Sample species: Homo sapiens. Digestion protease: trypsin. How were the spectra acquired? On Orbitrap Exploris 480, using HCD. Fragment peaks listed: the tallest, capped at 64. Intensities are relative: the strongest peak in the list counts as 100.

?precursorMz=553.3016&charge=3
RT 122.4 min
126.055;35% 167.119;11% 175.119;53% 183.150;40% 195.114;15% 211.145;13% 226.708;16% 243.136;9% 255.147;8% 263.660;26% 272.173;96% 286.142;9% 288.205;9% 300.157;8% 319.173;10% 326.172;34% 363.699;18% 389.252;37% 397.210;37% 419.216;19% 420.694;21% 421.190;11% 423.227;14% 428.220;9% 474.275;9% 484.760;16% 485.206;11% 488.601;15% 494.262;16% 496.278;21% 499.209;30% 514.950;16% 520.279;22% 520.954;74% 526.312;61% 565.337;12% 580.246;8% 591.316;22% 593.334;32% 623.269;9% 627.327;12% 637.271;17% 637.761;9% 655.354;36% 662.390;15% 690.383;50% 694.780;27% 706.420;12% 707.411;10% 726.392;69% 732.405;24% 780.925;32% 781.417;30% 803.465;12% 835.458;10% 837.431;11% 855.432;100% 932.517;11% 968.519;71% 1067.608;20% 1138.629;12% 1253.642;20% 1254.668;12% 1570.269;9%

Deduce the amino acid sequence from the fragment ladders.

With a charge of 3+, the precursor at m/z 553.3016 amounts to 1656.883 Da as a neutral molecule.

With water plus a proton (19.018) as the starting point, the y ladder from the C-terminus reads:
y1 175.119: +156.101 = R
y2 288.205: +113.086 = L/I
y3 389.252: +101.047 = T
y4 526.312: +137.060 = H
y5 655.354: +129.042 = E
y6 726.392: +71.038 = A
y7 855.432: +129.040 = E
y8 968.519: +113.087 = L/I
y10 1138.629: +170.110 = a gap, perhaps A + V, or G + L/I
y11 1253.642: +115.013 = D
What is left from the last y ion to MH+: 404.25 = unidentified residues

Start at 1.007 (a proton) and follow the b series from the N-terminus:
b2 195.114: +194.107 = maybe P + P
b? 520.279: +325.165 = unidentified residues
b? 591.316: +71.037 = A
b? 690.383: +99.067 = V
b? 803.465: +113.082 = L/I
b? 932.517: +129.052 = E

Given the precursor mass, the b ion at 195.114 and the y ion at 1253.642 break bonds that are 210.14 apart: a gap, perhaps L/I + P

Reading, N- to C-terminus: [194.107 Da][210.14 Da]DAVLEAEHTLR (unresolved stretches are given as masses). Read L as L or I.

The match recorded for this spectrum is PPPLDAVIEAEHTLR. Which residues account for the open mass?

PP accounts for the 194.107 gap (calc. 194.106).
PL accounts for the 210.14 gap (calc. 210.137).
The whole peptide comes to 1656.884 Da, against 1656.883 measured.

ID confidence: 0.99
Ion assignments: 167.119 [a2] | 175.119 [y1] | 183.150 [internal PL-CO] | 195.114 [b2] | 211.145 [internal PL] | 243.136 [internal IE] | 255.147 [y4-NH3^2] | 263.660 [y4^2] | 286.142 [internal DAV] | 288.205 [y2] | 300.157 [internal LDA] | 319.173 [y5-H2O^2] | 326.172 [internal PLD] | 363.699 [y6^2] | 389.252 [y3] | 397.210 [internal PLDA] | 419.216 [y7-H2O^2] | 423.227 [internal PPLD] | 428.220 [y7^2] | 484.760 [y8^2] | 488.601 [y13^3] | 494.262 [internal PPLDA] | 496.278 [internal PLDAV] | 520.279 [b5] | 520.954 [y14^3] | 526.312 [y4] | 591.316 [b6] | 593.334 [internal PPLDAV] | 627.327 [y11^2] | 655.354 [y5] | 662.390 [a7] | 690.383 [b7] | 726.392 [y6] | 732.405 [y13^2] | 780.925 [y14^2] | 803.465 [b8] | 837.431 [y7-H2O] | 855.432 [y7] | 932.517 [b9] | 968.519 [y8] | 1138.629 [y10] | 1253.642 [y11]